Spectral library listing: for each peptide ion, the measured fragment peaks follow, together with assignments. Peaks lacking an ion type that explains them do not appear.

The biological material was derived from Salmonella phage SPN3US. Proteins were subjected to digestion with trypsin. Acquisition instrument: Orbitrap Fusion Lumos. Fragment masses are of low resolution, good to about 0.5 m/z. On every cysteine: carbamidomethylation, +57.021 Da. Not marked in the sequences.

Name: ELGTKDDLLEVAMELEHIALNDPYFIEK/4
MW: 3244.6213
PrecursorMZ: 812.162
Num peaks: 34
120.06 319 imm. F
136.11 632 imm. Y
147.12 200 y1
215.14 413 a2
276.14 205 y2
380.21 141 b7^2
389.24 189 y3
493.23 193 b9^2
536.28 163 y4
557.98 434 b10^2
607.36 149 b11^2
643.00 151 b12^2
699.30 218 y5
796.33 999 y6
797.33 318 y6 iso1
851.51 162 y14^2
854.35 430 b8-H2O
855.43 125 b8-H2O iso1
872.38 558 b8
873.43 195 b8 iso1
911.38 214 y7
915.97 269 y15^2
962.65 172 b17^2
967.44 207 b9-H2O
981.54 399 y16^2
985.43 276 b9
1017.06 579 y17^2
1025.43 240 y8
1054.47 170 b19^2
1066.57 209 y18^2
1096.52 235 b10-H2O
1114.46 398 b10
1115.37 139 b10 iso1
1209.48 238 y10
Estimated confidence: confident